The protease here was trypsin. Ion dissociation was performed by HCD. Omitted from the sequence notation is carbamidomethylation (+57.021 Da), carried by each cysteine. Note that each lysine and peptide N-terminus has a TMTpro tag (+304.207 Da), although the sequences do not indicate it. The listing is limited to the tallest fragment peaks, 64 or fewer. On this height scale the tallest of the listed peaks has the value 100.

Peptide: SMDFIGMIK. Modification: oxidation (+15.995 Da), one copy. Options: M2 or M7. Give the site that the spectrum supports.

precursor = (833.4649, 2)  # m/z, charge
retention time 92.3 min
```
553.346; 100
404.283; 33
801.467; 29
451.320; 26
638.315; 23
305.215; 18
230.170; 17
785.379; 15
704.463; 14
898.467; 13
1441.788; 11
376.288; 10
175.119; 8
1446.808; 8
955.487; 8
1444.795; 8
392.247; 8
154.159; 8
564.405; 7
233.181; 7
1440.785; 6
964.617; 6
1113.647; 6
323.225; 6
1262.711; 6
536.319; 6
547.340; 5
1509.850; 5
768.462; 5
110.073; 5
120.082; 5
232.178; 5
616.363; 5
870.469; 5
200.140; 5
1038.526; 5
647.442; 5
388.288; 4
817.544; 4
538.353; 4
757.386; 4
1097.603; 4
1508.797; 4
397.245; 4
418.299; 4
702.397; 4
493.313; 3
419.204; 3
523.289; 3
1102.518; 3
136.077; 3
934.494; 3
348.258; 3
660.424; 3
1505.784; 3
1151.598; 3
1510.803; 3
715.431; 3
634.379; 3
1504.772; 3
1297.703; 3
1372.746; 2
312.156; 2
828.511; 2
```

The modification sits at M7, so the peptide is SMDFIGM[Oxidation]IK. For b3 at 638.315, b4 at 785.379 and b5 at 898.467, M7 gives a match and placement on M2 gives none.

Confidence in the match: 99%
Explained peaks: 801.467 [prec-CH4SO 2+] | 451.320 [y1] | 638.315 [b3] | 305.215 [whole tag] | 785.379 [b4] | 704.463 [y4-CH4SO] | 898.467 [b5] | 955.487 [b6] | 392.247 [b1] | 564.405 [y2] | 964.617 [y6-CH4SO] | 768.462 [y4] | 120.082 [F immonium] | 870.469 [a5] | 1038.526 [b7-CH4SO] | 647.442 [y3-CH4SO] | 817.544 [y5-CH4SO] | 757.386 [a4] | 523.289 [b2] | 1102.518 [b7]